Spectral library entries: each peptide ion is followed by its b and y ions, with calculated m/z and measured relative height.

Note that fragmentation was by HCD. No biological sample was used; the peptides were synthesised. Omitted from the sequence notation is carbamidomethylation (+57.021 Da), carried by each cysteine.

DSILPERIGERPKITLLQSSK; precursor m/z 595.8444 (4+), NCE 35
147.113;17 (y1), 203.066;14 (b2), 234.145;8 (y2), 316.150;9 (b3), 321.177;8 (y3), 449.235;4 (y4), 562.320;4 (y5), 576.016;3 (y15^3)
619.030;2 (y16^3), 651.381;100 (y17^3), 675.404;3 (y6), 687.400;1 (b18^3), 689.076;91 (y18^3), 726.770;45 (y19^3), 746.418;1 (b13^2), 755.781;6 (y20^3)
776.451;3 (y7), 785.470;1 (y14^2), 976.568;1 (y17^2), 1114.683;1 (y10)

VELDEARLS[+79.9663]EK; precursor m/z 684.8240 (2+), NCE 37
147.113;17 (y1), 229.118;100 (b2), 276.155;2 (y2), 342.202;3 (b3), 457.229;4 (b4), 783.376;7 (y6), 813.410;7 (b7), 1027.446;2 (y8)
1140.530;4 (y9)

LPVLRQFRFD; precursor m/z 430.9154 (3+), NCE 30
211.144;1 (b2), 491.267;18 (y7^2), 540.801;42 (y8^2), 589.327;100 (y9^2), 712.341;1 (y5)

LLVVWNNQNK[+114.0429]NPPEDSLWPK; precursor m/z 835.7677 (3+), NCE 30
147.113;5 (y1), 227.175;78 (b2), 244.166;50 (y2), 326.244;40 (b3), 425.312;8 (b4), 430.245;14 (y3), 486.245;7 (y8^2), 534.772;51 (y9^2)
543.329;1 (y4), 611.392;4 (b5), 630.361;9 (y5), 662.362;2 (b10^2), 725.434;2 (b6), 745.388;5 (y6), 874.430;4 (y7), 890.934;4 (y14^2)
947.956;5 (y15^2), 971.483;28 (y8), 1040.995;10 (y16^2), 1068.536;100 (y9), 1090.530;5 (y17^2), 1140.064;4 (y18^2), 1182.579;16 (y10), 1424.717;2 (y11)
1437.760;2 (b11), 1538.760;2 (y12)

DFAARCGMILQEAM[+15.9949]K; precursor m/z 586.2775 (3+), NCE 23
147.113;9 (y1), 263.103;24 (b2), 311.647;4 (y5^2), 334.140;5 (b3), 365.185;4 (y3), 368.189;20 (y6^2), 424.731;5 (y7^2), 455.189;21 (b8^2)
494.228;15 (y4), 511.731;16 (b9^2), 568.273;11 (b10^2), 622.286;42 (y5), 712.346;24 (y12^2), 735.371;43 (y6), 747.865;100 (y13^2), 848.455;12 (y7)
909.371;39 (b8), 1022.455;32 (b9), 1135.539;4 (b10)

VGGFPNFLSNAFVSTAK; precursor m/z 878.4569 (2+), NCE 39
147.113;40 (y1), 157.097;44 (b2), 214.119;100 (b3), 218.150;52 (y2), 319.198;30 (y3), 361.187;5 (b4), 406.230;91 (y4), 505.298;37 (y5)
652.366;29 (y6), 723.404;7 (y7), 837.446;15 (y8), 924.479;45 (y9), 1037.563;18 (y10), 1184.631;13 (y11), 1298.674;7 (y12), 1395.727;9 (y13)

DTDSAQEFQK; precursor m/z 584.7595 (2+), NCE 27
147.113;27 (y1), 217.082;65 (b2), 275.171;13 (y2), 332.109;19 (b3), 375.693;2 (y6^2), 419.141;14 (b4), 419.209;2 (y7^2), 422.240;24 (y3)
476.722;5 (y8^2), 490.178;7 (b5), 527.246;3 (y9^2), 551.282;33 (y4), 618.237;4 (b6), 679.341;46 (y5), 747.279;7 (b7), 750.378;51 (y6)
837.410;64 (y7), 894.348;3 (b8), 952.437;100 (y8), 1022.406;3 (b9)

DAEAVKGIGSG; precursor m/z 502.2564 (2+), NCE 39
163.071;37 (y2), 187.071;100 (b2), 220.093;19 (y3), 316.114;44 (b3), 333.177;3 (y4), 387.151;27 (b4), 390.198;5 (y5), 486.219;5 (b5)
518.293;54 (y6), 617.362;22 (y7), 671.336;18 (b7), 688.399;21 (y8), 817.441;7 (y9), 841.441;2 (b9)

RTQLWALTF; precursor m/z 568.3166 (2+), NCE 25
166.086;32 (y1), 267.134;64 (y2), 343.193;3 (b5^2), 378.711;16 (b6^2), 380.218;3 (y3), 386.215;2 (b3), 435.253;10 (b7^2), 451.255;2 (y4)
485.777;37 (b8^2), 499.299;8 (b4), 637.334;2 (y5), 685.378;19 (b5), 756.415;52 (b6), 869.499;100 (b7), 970.547;35 (b8)

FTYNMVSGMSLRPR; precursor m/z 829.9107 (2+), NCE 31
175.119;42 (y1), 249.123;47 (b2), 272.172;95 (y2), 412.187;5 (b3), 428.273;11 (y3), 452.245;11 (y8^2), 501.779;11 (y9^2), 526.230;37 (b4)
541.357;11 (y4), 567.300;16 (y10^2), 624.321;37 (y11^2), 628.389;11 (y5), 657.270;37 (b5), 705.853;79 (y12^2), 756.377;53 (y13^2), 759.429;5 (y6)
816.451;37 (y7), 903.483;100 (y8), 1002.551;63 (y9), 1133.592;37 (y10), 1247.635;21 (y11), 1387.650;47 (b12), 1410.698;16 (y12)

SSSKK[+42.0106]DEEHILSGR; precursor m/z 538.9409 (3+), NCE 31
175.071;13 (b2), 175.119;4 (y1), 232.140;4 (y2), 319.172;26 (y3), 341.703;34 (y6^2), 390.198;3 (b4), 406.225;13 (y7^2), 432.257;100 (y4)
470.746;13 (y8^2), 528.259;21 (y9^2), 535.741;73 (b9^2), 545.341;73 (y5), 560.304;6 (b5), 592.283;17 (b10^2), 613.312;60 (y10^2), 648.825;4 (b11^2)
675.331;11 (b6), 677.360;28 (y11^2), 682.399;16 (y6), 692.341;2 (b12^2), 720.876;59 (y12^2), 764.392;6 (y13^2), 804.373;9 (b7), 811.442;4 (y7)
933.416;16 (b8), 940.485;3 (y8), 1055.512;7 (y9), 1070.475;6 (b9), 1225.617;5 (y10)

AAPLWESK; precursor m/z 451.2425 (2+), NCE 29
143.081;12 (b2), 147.113;5 (y1), 234.145;19 (y2), 240.134;1 (b3), 363.187;5 (y3), 380.205;100 (y6^2), 415.724;2 (y7^2), 549.267;37 (y4)
662.351;24 (y5), 759.404;27 (y6)

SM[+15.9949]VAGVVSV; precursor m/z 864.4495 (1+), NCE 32
205.118;8 (y2), 235.075;96 (b2), 304.187;8 (y3), 334.143;100 (b3), 405.180;36 (b4), 460.277;1 (y5), 462.202;65 (b5), 531.314;2 (y6)
561.270;80 (b6), 660.339;13 (b7), 747.371;3 (b8)